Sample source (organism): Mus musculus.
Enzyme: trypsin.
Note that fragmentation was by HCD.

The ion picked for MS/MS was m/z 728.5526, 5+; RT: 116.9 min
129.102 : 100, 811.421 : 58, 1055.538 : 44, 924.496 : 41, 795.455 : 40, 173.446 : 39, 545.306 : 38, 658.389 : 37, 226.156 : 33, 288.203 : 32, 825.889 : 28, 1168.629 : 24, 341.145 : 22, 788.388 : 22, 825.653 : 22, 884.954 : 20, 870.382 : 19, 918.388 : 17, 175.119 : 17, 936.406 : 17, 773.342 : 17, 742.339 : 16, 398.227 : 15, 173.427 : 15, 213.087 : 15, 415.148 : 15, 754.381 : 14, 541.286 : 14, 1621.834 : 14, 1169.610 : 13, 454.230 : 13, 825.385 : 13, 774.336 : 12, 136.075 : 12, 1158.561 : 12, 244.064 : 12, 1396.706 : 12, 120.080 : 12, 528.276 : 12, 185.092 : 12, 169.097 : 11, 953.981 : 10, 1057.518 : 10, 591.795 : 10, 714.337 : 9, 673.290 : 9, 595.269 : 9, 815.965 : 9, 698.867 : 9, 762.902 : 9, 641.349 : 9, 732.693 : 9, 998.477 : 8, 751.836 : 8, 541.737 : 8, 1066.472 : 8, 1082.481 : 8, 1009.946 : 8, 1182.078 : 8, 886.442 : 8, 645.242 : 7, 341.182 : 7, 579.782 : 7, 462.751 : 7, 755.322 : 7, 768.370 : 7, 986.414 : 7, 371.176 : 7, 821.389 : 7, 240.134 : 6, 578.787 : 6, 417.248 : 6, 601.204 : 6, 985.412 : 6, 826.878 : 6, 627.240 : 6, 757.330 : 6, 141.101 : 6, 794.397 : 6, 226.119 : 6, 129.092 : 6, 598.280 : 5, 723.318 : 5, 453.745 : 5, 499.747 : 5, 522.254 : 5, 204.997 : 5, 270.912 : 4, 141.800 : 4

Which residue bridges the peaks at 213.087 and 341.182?
That is a gap of 128.095, so it matches lysine (K) (residue mass 128.095).

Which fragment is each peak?
| m/z | ion |
|---|---|
| 175.119 | y1 +R |
| 288.203 | y2 +I |
| 417.248 | y3 +E |
| 545.306 | y4 +Q |
| 658.389 | y5 +I |
| 795.455 | y6 +H |
| 398.227 | y6^2 |
| 924.496 | y7 +E |
| 462.751 | y7^2 |
| 1055.538 | y8 +M |
| 528.276 | y8^2 |
| 1168.629 | y9 +L |
| 641.349 | y10^2 +L |
| 1396.706 | y11 +D |
| 698.867 | y11^2 |
| 762.902 | y12^2 +Q |
| 1621.834 | y13 +P |
| 811.421 | y13^2 |
| 541.286 | y13^3 |
| 884.954 | y14^2 +F |
| 1182.078 | y20^2 |
| 788.388 | y20^3 |
| 213.087 | b2 +DP |
| 341.182 | b3 +K |
| 755.322 | b7 |
| 985.412 | b9 +TE |
| 673.290 | b18^3 |
| 453.745 | y7-H2O^2 |
| 454.230 | y7-NH3^2 |
| 754.381 | y12-NH3^2 |
| 185.092 | a2 |
| 141.101 | internal PA-CO |
| 169.097 | internal PA |
| 226.119 | internal PQ |
| 226.156 | internal PK |
| 341.145 | internal PQD |
| 371.176 | internal PAMA |
| 415.148 | internal PDSD |
| 522.254 | internal TEKY |
| 595.269 | internal PAMASH |
| 645.242 | internal PDSDTE |
| 120.080 | F immonium |
| 136.075 | Y immonium |
| 986.414 | b9 M+1 |

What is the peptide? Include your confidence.
DPKPDSDTEKYPAMASHFPQDLLMEHIQEIR (very strong, 99%)

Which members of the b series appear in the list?
b2, b3, b7, b9 and b18.

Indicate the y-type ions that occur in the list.
y1, y2, y3, y4, y5, y6, y7, y8, y9, y10, y11, y12, y13, y14 and y20.

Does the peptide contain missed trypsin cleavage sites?
Number missed: 1, directly after K10.